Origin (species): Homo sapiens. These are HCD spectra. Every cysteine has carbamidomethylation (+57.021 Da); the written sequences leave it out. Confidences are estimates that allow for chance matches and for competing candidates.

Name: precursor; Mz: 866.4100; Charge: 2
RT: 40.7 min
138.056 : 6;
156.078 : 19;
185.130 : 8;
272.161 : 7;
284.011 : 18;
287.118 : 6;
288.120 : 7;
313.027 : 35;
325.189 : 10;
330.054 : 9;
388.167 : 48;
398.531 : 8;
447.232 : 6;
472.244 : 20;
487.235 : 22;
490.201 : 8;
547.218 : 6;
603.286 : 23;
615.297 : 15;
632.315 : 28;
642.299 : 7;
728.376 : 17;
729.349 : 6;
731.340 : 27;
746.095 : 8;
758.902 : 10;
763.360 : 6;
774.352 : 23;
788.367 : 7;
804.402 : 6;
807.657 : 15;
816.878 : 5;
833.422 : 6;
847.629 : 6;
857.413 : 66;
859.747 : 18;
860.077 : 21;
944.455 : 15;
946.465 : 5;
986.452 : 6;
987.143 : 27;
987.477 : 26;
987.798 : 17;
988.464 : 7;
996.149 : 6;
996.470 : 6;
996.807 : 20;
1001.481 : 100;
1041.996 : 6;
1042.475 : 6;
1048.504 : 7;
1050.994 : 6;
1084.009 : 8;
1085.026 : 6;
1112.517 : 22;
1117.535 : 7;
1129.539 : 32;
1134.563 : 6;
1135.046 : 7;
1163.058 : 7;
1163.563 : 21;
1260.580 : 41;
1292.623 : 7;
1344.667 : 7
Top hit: LASAEMQGSELQVTMH
Assignment confidence: almost certain
Mods: none
Elemental formula: C71H118N20O26S2
Error: +5.0 ppm
Share of listed intensity explained: 55%
Bond coverage: 13 of 15
Source protein: Basal cell adhesion molecule (BCAM, P50895)
Species: Homo sapiens
Measured neutral mass: 1730.805 Da
Order taken from the database: L1-A2, A4-E5
Marked peaks: 156.08 y1, 185.13 b2, 272.16 b3, 287.12 y2, 288.12 int. SAE, 325.19 b4-H2O, 388.17 y3, 472.24 b5, 487.24 y4, 603.29 b6, 615.30 y5, 728.38 y6, 731.34 b7, 774.35 y14 2+, 788.37 b8, 857.41 y7, 944.46 y8, 1001.48 y9, 1112.52 y10-NH3, 1117.54 b11, 1129.54 y10, 1260.58 y11, 1344.67 b13